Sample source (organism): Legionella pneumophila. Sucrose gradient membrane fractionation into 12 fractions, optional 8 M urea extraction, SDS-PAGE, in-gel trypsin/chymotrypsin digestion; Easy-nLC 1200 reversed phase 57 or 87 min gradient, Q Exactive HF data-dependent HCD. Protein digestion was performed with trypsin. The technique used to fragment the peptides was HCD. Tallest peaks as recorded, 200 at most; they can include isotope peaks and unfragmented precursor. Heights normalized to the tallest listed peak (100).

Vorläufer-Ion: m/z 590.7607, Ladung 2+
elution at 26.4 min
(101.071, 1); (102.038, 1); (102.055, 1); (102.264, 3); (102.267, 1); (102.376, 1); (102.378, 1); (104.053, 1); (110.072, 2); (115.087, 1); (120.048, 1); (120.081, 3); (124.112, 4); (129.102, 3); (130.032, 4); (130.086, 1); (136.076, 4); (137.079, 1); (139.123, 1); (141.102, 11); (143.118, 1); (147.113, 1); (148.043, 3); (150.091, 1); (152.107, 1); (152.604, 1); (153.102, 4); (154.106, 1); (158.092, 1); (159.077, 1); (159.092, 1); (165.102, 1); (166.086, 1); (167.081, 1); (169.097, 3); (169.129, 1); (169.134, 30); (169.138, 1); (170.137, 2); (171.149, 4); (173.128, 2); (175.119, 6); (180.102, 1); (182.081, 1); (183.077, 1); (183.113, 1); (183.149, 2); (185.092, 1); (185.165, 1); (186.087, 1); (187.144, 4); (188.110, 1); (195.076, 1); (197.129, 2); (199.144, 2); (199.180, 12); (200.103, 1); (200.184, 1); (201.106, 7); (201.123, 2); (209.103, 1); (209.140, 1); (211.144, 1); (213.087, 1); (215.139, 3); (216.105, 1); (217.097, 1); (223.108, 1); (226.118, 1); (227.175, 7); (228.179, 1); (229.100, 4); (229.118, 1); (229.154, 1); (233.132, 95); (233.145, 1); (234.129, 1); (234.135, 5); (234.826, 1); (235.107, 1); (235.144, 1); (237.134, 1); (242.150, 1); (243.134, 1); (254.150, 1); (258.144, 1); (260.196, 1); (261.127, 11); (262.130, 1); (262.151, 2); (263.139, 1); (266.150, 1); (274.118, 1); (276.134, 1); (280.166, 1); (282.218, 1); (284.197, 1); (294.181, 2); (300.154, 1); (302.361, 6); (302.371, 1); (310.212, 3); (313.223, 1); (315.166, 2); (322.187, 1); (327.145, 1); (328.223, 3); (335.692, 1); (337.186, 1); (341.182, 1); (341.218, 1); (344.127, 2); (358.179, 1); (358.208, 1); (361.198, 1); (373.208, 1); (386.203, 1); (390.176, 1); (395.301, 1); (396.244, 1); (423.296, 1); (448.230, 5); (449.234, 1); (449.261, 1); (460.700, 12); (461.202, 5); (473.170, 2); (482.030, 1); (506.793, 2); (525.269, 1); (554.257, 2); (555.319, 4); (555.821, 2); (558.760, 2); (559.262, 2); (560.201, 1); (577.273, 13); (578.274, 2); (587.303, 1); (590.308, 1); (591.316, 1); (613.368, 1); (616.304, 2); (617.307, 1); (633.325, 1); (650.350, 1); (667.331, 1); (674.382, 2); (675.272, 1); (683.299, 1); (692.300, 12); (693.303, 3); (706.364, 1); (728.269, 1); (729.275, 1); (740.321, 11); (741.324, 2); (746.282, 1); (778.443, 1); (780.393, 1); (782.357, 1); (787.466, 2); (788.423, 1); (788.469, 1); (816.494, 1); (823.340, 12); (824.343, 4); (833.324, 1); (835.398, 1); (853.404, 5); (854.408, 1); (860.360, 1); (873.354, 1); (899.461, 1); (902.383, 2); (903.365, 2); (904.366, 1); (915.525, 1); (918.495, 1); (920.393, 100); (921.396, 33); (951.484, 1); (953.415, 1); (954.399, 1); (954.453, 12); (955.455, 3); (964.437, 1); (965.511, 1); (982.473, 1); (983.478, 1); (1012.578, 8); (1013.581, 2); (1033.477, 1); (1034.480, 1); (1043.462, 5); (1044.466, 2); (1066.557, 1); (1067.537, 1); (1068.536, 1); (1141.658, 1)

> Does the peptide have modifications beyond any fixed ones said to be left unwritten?
Yes. Present: oxidation on M1.

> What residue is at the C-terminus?
Arginine, written R.

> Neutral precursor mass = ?
The expression (m/z − 1.00728) × 2 evaluates to 1179.507 Da.

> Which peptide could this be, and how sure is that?
1. M[Oxidation]LPMDESWR - very strong

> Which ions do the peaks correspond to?
102.055 imm E
104.053 imm M
120.048 a1
158.092 y1-NH3
159.092 imm W
175.119 y1
183.149 internal LP-CO
197.129 b2-CH4SO
201.106 internal PM-CO
211.144 internal LP
229.100 internal PM
233.132 a2
234.135 a2 M+1
261.127 b2
262.130 b2 M+1
274.118 internal SW
294.181 b3-CH4SO
344.127 internal PMD
358.179 b3
361.198 y2
448.230 y3
449.234 y3 M+1
460.700 y7++
461.202 y7++ M+1
473.170 internal PMDE
558.760 parent-CH4SO++
559.262 y4-H2O
560.201 internal PMDES
577.273 y4
578.274 y4 M+1
675.272 y5-NH3
692.300 y5
693.303 y5 M+1
746.282 internal PMDESW
823.340 y6
824.343 y6 M+1
902.383 y7-H2O
903.365 y7-NH3
904.366 y7-NH3 M+1
920.393 y7
921.396 y7 M+1
1033.477 y8
1034.480 y8 M+1

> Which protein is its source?
Outer membrane protein assembly factor BamD (comL, A0A128QRY2), residues 132 to 140; number of other genes with the same peptide: 1.

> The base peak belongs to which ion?
For m/z 920.393, the assignment is y7: the last 7 residues (PMDESWR), charge 1+.

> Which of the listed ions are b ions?
b2 and b3.